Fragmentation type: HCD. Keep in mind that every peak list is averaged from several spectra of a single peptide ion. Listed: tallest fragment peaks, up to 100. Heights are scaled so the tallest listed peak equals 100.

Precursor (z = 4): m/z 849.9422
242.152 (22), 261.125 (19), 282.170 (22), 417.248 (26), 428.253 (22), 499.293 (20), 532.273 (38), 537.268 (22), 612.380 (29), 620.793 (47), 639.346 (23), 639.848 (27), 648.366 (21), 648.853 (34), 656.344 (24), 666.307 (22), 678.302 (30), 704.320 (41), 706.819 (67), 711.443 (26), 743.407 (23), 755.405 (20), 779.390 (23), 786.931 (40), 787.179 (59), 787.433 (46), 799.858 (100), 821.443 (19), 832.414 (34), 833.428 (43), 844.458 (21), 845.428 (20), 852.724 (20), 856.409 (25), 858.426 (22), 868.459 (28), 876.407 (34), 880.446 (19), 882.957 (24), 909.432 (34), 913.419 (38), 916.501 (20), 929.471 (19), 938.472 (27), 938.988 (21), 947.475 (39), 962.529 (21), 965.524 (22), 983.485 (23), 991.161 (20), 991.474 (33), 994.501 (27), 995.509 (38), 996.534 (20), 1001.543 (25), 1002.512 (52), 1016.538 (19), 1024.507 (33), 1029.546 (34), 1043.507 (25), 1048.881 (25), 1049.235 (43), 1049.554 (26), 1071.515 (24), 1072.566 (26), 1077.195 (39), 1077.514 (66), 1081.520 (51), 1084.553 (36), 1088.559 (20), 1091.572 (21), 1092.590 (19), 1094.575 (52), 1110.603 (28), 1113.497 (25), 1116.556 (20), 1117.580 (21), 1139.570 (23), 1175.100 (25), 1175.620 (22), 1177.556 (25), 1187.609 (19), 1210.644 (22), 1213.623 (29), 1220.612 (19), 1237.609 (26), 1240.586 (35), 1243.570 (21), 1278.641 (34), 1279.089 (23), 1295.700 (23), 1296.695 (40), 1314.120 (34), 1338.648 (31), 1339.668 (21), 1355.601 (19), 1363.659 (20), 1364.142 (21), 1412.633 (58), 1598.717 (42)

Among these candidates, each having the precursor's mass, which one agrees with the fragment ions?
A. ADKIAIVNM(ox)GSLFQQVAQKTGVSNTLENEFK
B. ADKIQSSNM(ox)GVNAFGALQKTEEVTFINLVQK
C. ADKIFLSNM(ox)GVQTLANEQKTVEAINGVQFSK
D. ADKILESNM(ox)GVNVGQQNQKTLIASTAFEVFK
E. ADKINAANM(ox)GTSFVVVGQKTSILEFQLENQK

Candidate A.

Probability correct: 0.99
Fragment ions: {"y4": 537.27, "y5 +E": 666.31, "y6 +L": 779.39, "y7 +T": 880.45, "y8 +N": 994.50, "y9 +S": 1081.52, "y11 +GV": 1237.61, "y12 +T": 1338.65, "y14³⁺ +QK": 532.27, "y15²⁺ +A": 833.43, "y16²⁺ +V": 882.96, "y19²⁺ +FQQ": 1084.55, "b4": 428.25, "b5 +A": 499.29, "b6 +I": 612.38, "b7 +V": 711.44, "b10 +NM(ox)G": 1029.55, "b11 +S": 1116.56, "y11-NH3": 1220.61, "y17-NH3²⁺": 938.47, "y18-NH3²⁺": 1002.51, "y21-H2O²⁺": 1175.62, "a10": 1001.54, "precursor-H2O⁴⁺": 845.43, "y17-NH3²⁺ M+1": 938.99, "y12 M+1": 1339.67}